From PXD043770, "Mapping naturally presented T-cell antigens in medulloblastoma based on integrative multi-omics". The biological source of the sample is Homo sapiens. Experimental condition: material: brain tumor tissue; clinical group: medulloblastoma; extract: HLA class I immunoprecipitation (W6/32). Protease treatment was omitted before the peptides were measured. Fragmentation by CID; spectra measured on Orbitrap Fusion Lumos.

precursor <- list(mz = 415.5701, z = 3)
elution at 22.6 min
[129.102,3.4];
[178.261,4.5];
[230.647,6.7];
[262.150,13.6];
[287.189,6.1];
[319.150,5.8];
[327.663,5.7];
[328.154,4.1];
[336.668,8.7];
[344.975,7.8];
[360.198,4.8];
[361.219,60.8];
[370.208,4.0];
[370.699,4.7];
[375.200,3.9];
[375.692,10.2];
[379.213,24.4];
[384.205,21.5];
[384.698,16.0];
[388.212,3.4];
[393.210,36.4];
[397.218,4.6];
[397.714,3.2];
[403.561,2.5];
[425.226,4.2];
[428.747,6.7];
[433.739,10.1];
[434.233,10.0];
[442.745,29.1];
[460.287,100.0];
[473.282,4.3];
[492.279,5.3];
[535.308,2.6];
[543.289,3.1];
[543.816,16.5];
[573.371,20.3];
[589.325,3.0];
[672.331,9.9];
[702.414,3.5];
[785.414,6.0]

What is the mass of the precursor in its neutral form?
1243.688 Da, found by subtracting 1.00728 from the m/z and multiplying the difference by 3.

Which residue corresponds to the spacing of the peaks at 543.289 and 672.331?
The match is glutamate (E): gap 129.042, residue mass 129.043.

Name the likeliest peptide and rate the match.
GTKQQEIVVSR (0.99)

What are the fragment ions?
y2 (262.150), y3 (361.219), y4 (460.287), y4++ (230.647), y5 (573.371), y5++ (287.189), y6 (702.414), y9++ (543.816), b5 (543.289), b6 (672.331), b6++ (336.668), b7 (785.414), b7++ (393.210), b8++ (442.745), b9++ (492.279), y9-NH3++ (535.308), b4-H2O (397.218), b6-H2O++ (327.663), b6-NH3++ (328.154), b7-H2O++ (384.205), b7-NH3++ (384.698), b8-H2O++ (433.739), b8-NH3++ (434.233)